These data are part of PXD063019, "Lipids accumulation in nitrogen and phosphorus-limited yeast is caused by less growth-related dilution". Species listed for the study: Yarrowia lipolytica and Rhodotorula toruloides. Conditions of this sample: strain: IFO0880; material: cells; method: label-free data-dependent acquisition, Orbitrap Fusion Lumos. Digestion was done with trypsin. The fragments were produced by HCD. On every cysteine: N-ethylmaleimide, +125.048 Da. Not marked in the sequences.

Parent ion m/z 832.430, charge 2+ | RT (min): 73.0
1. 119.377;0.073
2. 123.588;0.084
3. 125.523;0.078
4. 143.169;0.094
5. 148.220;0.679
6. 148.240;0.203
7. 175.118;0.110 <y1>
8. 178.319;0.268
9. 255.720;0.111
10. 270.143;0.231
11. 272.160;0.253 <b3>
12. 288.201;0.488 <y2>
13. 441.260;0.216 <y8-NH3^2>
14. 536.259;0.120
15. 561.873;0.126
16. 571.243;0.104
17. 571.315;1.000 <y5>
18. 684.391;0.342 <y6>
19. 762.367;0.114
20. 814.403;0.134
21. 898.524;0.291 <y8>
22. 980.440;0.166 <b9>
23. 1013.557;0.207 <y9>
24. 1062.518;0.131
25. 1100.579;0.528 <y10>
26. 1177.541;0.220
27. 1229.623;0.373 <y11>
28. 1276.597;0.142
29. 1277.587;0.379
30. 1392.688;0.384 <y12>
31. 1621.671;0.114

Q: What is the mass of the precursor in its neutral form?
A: The neutral mass is 1662.845 Da, from (m/z − 1.00728) × 2.

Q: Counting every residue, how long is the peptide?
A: 15 residues in total.

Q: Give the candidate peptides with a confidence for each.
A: TGIYESDTLIPADLR
How sure: 99%

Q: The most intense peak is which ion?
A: For m/z 571.315, the assignment is y5: the last 5 residues (PADLR), charge 1+.

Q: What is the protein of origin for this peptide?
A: Uncharacterized protein (AAT19DRAFT_16243, A0A2T0A677, Rhodotorula toruloides), residues 148 to 162; it is shared, with other genes numbering 1.

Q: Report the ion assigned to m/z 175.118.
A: What appears at m/z 175.118 is y1, namely the last residue (R), charge 1+.

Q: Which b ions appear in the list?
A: b3 and b9.